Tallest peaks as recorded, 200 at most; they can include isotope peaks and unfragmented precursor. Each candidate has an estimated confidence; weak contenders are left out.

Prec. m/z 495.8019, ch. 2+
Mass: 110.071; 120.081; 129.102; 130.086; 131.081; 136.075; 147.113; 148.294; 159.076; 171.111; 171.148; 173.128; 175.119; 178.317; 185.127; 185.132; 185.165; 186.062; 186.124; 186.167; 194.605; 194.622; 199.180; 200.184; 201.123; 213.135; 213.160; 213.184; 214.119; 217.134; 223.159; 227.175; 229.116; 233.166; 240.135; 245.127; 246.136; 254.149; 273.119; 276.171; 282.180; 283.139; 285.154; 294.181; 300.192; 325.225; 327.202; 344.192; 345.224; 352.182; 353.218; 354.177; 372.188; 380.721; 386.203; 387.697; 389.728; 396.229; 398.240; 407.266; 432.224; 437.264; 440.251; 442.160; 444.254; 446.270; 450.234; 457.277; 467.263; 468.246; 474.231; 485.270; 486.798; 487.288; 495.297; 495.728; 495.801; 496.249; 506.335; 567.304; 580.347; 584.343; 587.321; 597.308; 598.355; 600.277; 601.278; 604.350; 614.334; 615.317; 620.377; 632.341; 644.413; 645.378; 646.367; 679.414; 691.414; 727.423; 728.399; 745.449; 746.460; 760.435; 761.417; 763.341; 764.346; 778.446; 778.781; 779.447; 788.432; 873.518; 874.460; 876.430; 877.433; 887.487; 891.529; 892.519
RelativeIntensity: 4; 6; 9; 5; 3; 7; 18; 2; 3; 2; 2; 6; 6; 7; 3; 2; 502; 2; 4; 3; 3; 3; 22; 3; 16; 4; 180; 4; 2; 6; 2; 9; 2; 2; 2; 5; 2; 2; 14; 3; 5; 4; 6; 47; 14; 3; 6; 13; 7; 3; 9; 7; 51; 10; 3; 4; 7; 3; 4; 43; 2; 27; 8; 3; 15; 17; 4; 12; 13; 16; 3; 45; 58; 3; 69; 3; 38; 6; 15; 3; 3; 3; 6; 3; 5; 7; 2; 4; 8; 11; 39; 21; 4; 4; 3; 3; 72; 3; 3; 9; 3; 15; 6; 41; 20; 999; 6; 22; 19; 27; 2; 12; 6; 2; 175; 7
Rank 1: VLSANVLFK
Confidence: 0.99
PTMs: none | Molecular formula: C47H79N11O12 | Calculated mass: 989.5910 Da | Mass error: -1.7 ppm | Neutral mass: 989.589 Da
Fragment annotation:
778.45	y7+
185.17	a2+
213.16	b2+
891.53	y8+
691.41	y6+
486.80	precursor-H2O++
372.19	internal SANV
294.18	y2+
485.27	b5+
407.27	y3+
620.38	y5+
495.80	precursor++
437.26	y8-H2O++
873.52	y8-H2O+
779.45	y7+ isotope
147.11	y1+
446.27	y8++
468.25	b5-NH3+
201.12	internal LS
506.34	y4+
760.44	y7-H2O+
300.19	b3+
273.12	internal SAN
467.26	b5-H2O+
457.28	a5+
380.72	y7-H2O++
129.10	y1-H2O+
353.22	b4-H2O+
389.73	y7++
327.20	internal NVL
285.15	internal ANV
761.42	y7-NH3+
173.13	internal LS-CO
120.08	imm F
282.18	b3-H2O+
130.09	y1-NH3+
398.24	internal ANVL
186.12	internal NV-CO
186.17	a2+ isotope
276.17	y2-H2O+
386.20	internal LSAN
159.08	internal SA
584.34	b6+
487.29	precursor-NH3++
679.41	b7-H2O+
131.08	internal SA-CO
214.12	internal NV

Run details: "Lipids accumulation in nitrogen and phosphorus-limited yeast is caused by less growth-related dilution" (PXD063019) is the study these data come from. Species listed for the study: Yarrowia lipolytica and Rhodotorula toruloides. Sample details: strain: IFO0880; material: cells; method: label-free data-dependent acquisition, Orbitrap Fusion Lumos. Proteins were proteolysed with trypsin. Precursors were fragmented using HCD.